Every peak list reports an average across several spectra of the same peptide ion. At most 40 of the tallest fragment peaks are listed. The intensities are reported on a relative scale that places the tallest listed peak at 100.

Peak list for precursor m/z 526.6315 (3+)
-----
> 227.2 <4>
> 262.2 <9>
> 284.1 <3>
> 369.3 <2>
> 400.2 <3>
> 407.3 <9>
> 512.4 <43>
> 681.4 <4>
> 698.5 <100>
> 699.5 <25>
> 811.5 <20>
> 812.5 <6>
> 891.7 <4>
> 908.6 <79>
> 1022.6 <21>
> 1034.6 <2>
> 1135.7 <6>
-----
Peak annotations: y2 +SR 262.2 | y4 +IH 512.4 | y5 +W 698.5 | y6 +L 811.5 | y7 +P 908.6 | y8 +N 1022.6 | y9 +L 1135.7 | y5-NH3 681.4 | y7-NH3 891.7 | y5 isotope 699.5 | y6 isotope 812.5
Best match: EISLLNPLWIHSR [99%]
Elemental formula: C73H116N20O19; Theoretical neutral mass: 1576.8726 Da; Order not fixed by the main ion series: E1-L4, I10-H11, S12-R13

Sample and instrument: Sample source (organism): Zea mays. The data were collected using HCD fragmentation. Expect fragment mass errors of up to 0.5 m/z.